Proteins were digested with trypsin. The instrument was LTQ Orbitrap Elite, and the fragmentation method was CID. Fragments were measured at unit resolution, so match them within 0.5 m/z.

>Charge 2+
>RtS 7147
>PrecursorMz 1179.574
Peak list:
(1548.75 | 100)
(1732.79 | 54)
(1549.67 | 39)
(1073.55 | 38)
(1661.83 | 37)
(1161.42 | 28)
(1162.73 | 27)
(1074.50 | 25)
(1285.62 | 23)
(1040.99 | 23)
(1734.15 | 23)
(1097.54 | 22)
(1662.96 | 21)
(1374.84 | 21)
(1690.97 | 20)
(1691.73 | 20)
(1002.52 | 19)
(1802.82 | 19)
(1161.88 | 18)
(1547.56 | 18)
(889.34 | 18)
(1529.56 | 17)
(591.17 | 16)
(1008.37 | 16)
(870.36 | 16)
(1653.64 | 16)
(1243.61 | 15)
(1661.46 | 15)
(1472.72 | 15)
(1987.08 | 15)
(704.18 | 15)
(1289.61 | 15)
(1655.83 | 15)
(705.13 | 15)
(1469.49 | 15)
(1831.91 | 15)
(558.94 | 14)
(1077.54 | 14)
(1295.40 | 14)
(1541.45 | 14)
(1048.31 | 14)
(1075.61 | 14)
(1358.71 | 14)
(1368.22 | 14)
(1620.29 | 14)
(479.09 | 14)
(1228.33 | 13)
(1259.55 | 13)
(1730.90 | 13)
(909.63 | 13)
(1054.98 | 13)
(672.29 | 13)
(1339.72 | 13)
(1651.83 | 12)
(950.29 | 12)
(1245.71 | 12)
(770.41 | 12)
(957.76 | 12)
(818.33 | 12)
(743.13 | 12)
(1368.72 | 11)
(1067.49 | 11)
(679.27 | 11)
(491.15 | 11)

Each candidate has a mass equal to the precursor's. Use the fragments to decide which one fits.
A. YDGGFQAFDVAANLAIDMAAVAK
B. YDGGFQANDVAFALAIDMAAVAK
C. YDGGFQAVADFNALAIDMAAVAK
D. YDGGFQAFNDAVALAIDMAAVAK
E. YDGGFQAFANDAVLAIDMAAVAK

Answer D: YDGGFQAFNDAVALAIDMAAVAK. b and y ion matches: 13 for A, 13 for B, 12 for C, 15 for D and 12 for E.

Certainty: 99%
Peak assignments:
818.33,y(8)
889.34,y(9)
1002.52,y(10)
1073.55,y(11)
1074.50,y(11) isotope
1097.54,b(10)-H2O
1243.61,y(13)
1285.62,b(12)
1358.71,y(14)
1469.49,b(14)
1472.72,y(15)
1653.64,b(16)
1690.97,y(17)